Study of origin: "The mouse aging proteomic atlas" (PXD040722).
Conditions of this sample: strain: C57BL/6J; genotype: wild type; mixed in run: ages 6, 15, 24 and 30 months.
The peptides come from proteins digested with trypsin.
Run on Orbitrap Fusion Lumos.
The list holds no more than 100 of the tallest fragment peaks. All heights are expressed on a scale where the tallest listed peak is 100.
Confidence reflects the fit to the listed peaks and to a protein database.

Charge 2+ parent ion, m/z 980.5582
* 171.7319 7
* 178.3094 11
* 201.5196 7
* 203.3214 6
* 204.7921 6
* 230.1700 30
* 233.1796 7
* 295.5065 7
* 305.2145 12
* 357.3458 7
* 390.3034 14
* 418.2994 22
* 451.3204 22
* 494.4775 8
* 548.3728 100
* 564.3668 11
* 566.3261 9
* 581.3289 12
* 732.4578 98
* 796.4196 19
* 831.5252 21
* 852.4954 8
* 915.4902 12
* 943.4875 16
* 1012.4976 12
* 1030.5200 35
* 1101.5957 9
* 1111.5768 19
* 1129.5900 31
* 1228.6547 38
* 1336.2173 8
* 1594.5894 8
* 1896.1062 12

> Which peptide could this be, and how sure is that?
(+304.21)-IM(+31.99)NTFSVVPSPK(+304.21) 90%

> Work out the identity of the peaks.
intact tag (305.2145), a1 (390.3034), b1 (418.2994), y1 (451.3204), y2 (548.3728), b2 (581.3289), y4 (732.4578), b4 (796.4196), y5 (831.5252), a5 (915.4902), b5 (943.4875), b6 (1030.5200), a7 (1101.5957), b7-H2O (1111.5768), b7 (1129.5900), b8 (1228.6547)

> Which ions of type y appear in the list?
y1, y2, y4 and y5.